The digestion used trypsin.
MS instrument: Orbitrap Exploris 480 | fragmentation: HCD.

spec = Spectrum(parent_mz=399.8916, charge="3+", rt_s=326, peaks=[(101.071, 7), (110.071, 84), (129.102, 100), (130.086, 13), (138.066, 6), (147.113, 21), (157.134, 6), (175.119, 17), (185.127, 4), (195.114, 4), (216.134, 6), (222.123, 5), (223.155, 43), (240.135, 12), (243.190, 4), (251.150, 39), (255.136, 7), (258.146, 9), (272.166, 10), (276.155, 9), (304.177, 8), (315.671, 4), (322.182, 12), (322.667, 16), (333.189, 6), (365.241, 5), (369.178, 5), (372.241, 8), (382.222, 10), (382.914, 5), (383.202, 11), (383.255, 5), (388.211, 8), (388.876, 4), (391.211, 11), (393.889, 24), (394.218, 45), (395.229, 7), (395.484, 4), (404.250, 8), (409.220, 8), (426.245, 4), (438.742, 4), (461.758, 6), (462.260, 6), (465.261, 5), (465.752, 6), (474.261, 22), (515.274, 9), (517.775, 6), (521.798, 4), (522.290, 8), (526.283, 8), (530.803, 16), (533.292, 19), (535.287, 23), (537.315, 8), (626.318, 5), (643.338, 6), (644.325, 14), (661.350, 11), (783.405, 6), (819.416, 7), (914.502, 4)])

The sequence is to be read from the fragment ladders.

The 3+ precursor ion, m/z 399.8916, has neutral mass 1196.653 Da.

The y ladder begins at 19.018 (water plus a proton) and is read from the C-terminus:
y1 147.113: +128.095 = K
y2 276.155: +129.042 = E
y3 404.250: +128.095 = K
y4 533.292: +129.042 = E
y5 661.350: +128.058 = Q
Going from the last y ion to the whole peptide (MH+): 536.31 = a gap of unknown composition

Stepping through the b ions from the N-terminus, beginning from a proton (1.007):
b2 251.150: +250.143 = a gap that may be H + L/I (this step gives no order)
b4 409.220: +158.070 = a gap that may be A + S, or G + T (this step gives no order)
b5 537.315: +128.095 = K

From these steps alone: <250.143><158.070>KQEKEK.

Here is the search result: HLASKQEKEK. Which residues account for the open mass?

250.143: HL, 250.143 by calculation
158.070: AS, 158.069 by calculation
Peptide mass: 1196.651 Da (calculated).

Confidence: 99%
Peak identities: immonium Q (101.071) | immonium H (110.071) | y1-H2O (129.102) | y1-NH3 (130.086) | y1 (147.113) | internal LA-CO (157.134) | internal LA (185.127) | internal SK (216.134) | a2 (223.155) | b2 (251.150) | y2-H2O (258.146) | y2 (276.155) | b3-H2O (304.177) | y5-NH3 2+ (322.667) | b6 2+ (333.189) | b4-H2O (391.211) | prec-H2O 3+ (393.889) | prec-NH3 3+ (394.218) | y6 2+ (395.229) | y3 (404.250) | b4 (409.220) | y7 2+ (438.742) | b8 2+ (461.758) | b8 2+ 13C (462.260) | y8-NH3 2+ (465.752) | y8 2+ (474.261) | y9-H2O 2+ (521.798) | y9-NH3 2+ (522.290) | b9 2+ (526.283) | y9 2+ (530.803) | y4 (533.292) | b5 (537.315) | y5-H2O (643.338) | y5-NH3 (644.325) | y5 (661.350)